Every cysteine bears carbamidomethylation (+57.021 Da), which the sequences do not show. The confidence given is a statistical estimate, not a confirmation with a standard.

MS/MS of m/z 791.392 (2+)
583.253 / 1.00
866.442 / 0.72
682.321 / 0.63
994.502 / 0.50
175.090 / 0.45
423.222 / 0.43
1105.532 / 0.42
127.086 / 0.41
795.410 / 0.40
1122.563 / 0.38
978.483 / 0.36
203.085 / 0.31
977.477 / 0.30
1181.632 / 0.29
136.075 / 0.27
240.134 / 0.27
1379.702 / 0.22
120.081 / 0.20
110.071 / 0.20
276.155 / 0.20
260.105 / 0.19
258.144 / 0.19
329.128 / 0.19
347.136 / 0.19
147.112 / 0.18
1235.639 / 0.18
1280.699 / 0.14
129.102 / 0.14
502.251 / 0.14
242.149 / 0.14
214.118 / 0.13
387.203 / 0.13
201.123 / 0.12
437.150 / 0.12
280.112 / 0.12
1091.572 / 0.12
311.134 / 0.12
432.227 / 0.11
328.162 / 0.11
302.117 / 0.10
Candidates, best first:
#1 AMGSLQQALVCFEK: firm
PTMs: only the fixed ones
Molecular formula: C68H112N18O21S2
Calculated monoisotopic mass: 1580.7691 Da
Intensity explained: 77%
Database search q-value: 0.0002
Measured neutral mass: 1580.769 Da
Residues the ladder does not order: A1-M2
Identified fragments:
583.253 / 1.00 [y_4]
866.442 / 0.72 [y_7]
682.321 / 0.63 [y_5]
994.502 / 0.50 [y_8]
175.090 / 0.45 [a_2]
423.222 / 0.43 [y_3]
1105.532 / 0.42 [y_9-NH3]
127.086 / 0.41 [unassigned]
795.410 / 0.40 [y_6]
1122.563 / 0.38 [y_9]
978.483 / 0.36 [y_8-NH3 13C]
203.085 / 0.31 [b_2]
977.477 / 0.30 [y_8-NH3]
1181.632 / 0.29 [unassigned]
136.075 / 0.27 [unassigned]
240.134 / 0.27 [unassigned]
1379.702 / 0.22 [y_12]
120.081 / 0.20 [imm F]
110.071 / 0.20 [unassigned]
276.155 / 0.20 [y_2]
260.105 / 0.19 [b_3]
258.144 / 0.19 [y_2-H2O]
329.128 / 0.19 [b_4-H2O]
347.136 / 0.19 [b_4]
147.112 / 0.18 [y_1]
1235.639 / 0.18 [y_10]
1280.699 / 0.14 [unassigned]
129.102 / 0.14 [y_1-H2O]
502.251 / 0.14 [unassigned]
242.149 / 0.14 [LQ internal]
214.118 / 0.13 [unassigned]
387.203 / 0.13 [unassigned]
201.123 / 0.12 [SL internal]
437.150 / 0.12 [CFE internal]
280.112 / 0.12 [unassigned]
1091.572 / 0.12 [unassigned]
311.134 / 0.12 [unassigned]
432.227 / 0.11 [unassigned]
328.162 / 0.11 [QQA internal]
302.117 / 0.10 [unassigned]

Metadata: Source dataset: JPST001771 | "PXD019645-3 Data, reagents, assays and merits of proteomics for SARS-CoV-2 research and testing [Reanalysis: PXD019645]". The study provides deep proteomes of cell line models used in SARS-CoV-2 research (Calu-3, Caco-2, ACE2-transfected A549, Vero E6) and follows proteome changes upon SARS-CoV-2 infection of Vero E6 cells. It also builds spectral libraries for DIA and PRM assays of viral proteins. Sample details: material: cells. Proteins were proteolysed with trypsin. The mass spectrometer was Orbitrap Fusion Lumos.